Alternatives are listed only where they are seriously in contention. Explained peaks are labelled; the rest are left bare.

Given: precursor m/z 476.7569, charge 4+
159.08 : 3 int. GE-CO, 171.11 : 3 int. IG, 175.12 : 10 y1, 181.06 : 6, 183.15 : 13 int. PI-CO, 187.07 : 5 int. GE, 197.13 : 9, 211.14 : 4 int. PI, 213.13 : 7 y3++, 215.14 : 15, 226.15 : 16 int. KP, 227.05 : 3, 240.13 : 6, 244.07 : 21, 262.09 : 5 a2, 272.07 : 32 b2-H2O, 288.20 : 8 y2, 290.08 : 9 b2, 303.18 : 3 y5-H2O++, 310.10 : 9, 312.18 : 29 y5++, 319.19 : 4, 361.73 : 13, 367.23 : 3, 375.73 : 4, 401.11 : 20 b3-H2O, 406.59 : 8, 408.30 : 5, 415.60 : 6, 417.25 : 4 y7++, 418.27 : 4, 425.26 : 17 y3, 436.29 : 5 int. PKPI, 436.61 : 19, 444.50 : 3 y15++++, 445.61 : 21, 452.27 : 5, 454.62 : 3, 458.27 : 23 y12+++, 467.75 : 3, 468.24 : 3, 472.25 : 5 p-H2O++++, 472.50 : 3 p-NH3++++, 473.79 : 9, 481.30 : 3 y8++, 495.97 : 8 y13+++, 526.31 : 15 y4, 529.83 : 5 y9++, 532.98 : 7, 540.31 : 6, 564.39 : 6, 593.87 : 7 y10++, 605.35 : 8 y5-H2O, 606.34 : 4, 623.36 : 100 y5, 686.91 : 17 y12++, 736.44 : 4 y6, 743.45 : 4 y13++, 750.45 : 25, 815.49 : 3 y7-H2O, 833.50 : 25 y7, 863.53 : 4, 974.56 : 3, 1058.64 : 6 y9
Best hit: EC[Carbamidomethyl]EIGEKPKPIPTHLR
Match probability: 99%
PTMs: carbamidomethylation on C2; Elemental formula: C83H138N24O25S; Calculated mass: 1902.9986 Da; Precursor mass error: -0.0 ppm; Order taken from the database: G5-E6

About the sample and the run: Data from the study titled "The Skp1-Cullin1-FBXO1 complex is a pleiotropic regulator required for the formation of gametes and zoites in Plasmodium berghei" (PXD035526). Biological source: Plasmodium berghei anka. Recorded for this sample: strain: ANKA; extract: anti-HA co-immunoprecipitation.